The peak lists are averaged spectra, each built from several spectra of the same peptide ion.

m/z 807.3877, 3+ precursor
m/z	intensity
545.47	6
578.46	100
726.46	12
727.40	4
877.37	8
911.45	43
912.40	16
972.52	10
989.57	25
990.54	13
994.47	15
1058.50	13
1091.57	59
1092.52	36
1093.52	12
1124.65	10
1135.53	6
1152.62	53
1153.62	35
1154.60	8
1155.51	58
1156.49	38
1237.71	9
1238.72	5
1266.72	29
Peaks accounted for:
y7: 911.45
y8 +M[Oxidation]: 1058.50
y9 +P: 1155.51
y9^2: 578.46
b10: 989.57
b11 +Y: 1152.62
b10-NH3: 972.52
b11-NH3: 1135.53
a11: 1124.65
a12: 1237.71
y7 iso1: 912.40
b10 iso1: 990.54
b11 iso1: 1153.62
y9 iso1: 1156.49
Call: LNAQPHGASLYLPM[Oxidation]EGLNC[Carbamidomethyl]YR (confidence 90%)
Mods: oxidation on M14 and carbamidomethylation on C19; Matched intensity: 69%; Taxon: Escherichia coli

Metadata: Sample origin: Escherichia coli. The fragmentation method was HCD. The fragment scans are low resolution (about ±0.5 m/z).